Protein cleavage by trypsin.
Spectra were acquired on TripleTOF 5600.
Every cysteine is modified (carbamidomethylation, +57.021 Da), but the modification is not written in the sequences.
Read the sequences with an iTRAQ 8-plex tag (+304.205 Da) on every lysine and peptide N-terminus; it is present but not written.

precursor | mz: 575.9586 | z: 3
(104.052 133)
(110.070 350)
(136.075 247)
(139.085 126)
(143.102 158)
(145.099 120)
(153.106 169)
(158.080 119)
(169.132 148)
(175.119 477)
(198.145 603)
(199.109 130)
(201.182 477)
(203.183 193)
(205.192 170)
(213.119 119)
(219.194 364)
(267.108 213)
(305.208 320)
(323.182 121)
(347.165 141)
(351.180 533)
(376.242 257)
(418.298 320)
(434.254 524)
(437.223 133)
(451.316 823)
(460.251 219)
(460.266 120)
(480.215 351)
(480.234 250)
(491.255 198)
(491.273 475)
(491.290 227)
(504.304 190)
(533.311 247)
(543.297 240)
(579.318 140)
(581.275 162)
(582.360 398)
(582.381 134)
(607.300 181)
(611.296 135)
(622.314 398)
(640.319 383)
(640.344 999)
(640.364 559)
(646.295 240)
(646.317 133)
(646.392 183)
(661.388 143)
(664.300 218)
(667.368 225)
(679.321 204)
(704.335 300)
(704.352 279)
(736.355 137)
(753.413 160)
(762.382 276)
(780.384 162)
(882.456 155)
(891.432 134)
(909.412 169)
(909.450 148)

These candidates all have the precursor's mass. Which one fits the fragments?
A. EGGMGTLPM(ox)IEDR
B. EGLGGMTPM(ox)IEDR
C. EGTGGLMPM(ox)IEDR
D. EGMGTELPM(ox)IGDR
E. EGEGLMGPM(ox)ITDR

It's D: EGMGTELPM(ox)IGDR. Per candidate, the matched b and y ions number 5 for A, 5 for B, 4 for C, 8 for D and 3 for E.

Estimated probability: 0.99
Interpreted peaks: 104.052: imm. M, 175.119: y1, 347.165: y3, 434.254: b1, 460.251: y4, 491.273: b2, 622.314: b3, 704.335: y6, 762.382: b5-H2O, 780.384: b5